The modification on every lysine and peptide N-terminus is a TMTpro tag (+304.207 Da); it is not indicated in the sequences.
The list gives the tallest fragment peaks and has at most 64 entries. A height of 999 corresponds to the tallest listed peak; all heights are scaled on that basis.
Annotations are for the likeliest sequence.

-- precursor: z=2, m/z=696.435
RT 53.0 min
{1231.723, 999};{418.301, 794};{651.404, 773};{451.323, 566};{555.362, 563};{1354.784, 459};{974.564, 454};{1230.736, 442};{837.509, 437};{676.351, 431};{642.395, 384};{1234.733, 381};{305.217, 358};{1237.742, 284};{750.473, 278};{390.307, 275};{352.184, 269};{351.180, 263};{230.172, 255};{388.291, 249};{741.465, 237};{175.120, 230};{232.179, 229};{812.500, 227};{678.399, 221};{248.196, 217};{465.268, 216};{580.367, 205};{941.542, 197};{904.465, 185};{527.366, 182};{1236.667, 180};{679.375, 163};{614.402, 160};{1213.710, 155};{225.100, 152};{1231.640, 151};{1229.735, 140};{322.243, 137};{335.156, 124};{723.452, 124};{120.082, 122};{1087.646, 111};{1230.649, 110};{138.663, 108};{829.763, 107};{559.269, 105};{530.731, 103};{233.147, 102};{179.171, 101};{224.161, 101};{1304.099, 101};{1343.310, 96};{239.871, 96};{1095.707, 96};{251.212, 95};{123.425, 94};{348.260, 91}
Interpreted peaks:
internal-HS 225.100
whole tag 305.217
a1 390.307
b1 418.301
y1 451.323
a2 527.366
b2 555.362
y2 580.367
a3 614.402
b3 642.395
y3 651.404
b4-H2O 723.452
b4 741.465
y4 750.473
b5 812.500
y5 837.509
b6 941.542
y6 974.564
Proposed peptide: LHSVAEK - 99%
PTMs: only the fixed ones | Chemical formula: C50[13C]14H108N12[15N]4O17 | Monoisotopic mass: 1390.8429 Da | Intensity explained: 44% | Cleavages seen: 6 of 6 | Taxon: Mus musculus | Observed mass: 1390.855 Da | Residues the ladder does not order: none

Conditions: Species: Mus musculus. Recorded for this sample: run type: fraction series; material: hippocampus; fraction: 1. The proteins had been digested by trypsin. Instrument = Orbitrap Exploris 480; fragmentation = HCD.